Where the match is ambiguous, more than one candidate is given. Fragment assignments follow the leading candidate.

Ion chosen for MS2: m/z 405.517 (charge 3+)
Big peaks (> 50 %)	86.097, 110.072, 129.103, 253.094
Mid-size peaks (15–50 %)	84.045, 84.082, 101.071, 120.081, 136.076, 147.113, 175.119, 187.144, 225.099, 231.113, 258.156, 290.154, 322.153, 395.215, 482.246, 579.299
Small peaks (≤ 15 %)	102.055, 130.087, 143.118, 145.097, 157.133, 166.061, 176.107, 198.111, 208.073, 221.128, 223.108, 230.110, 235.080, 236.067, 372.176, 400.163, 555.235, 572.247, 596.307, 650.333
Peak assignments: 175.119: y1 | 322.153: y2 | 230.110: y3^2+ | 253.094: b2 | 400.163: b3 | 572.247: b5 | 258.156: y2-CH4SO | 395.215: y3-CH4SO | 198.111: y3-CH4SO^2+ | 482.246: y4-CH4SO | 579.299: y5-CH4SO | 650.333: y6-CH4SO | 235.080: b2-H2O | 225.099: a2 | 110.072: imm. H | 120.081: imm. F
Best hit: DHFTAPSHM[Oxidation]R [0.98]
PTMs: oxidation on M9; Chemical formula: C51H75N17O16S; Monoisotopic mass: 1213.5298 Da; Matched intensity: 52%; Cleavages seen: 6 of 9; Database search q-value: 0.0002; Protein match: KOW domain-containing protein (PANT1444_LOCUS5084, A0A7S0HHD8); Organism: Phaeocystis antarctica

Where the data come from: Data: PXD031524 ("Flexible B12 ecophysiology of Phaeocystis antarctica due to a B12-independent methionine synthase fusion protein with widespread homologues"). The specimen is from Phaeocystis antarctica. Proteolytic enzyme: trypsin. The instrument was Q Exactive.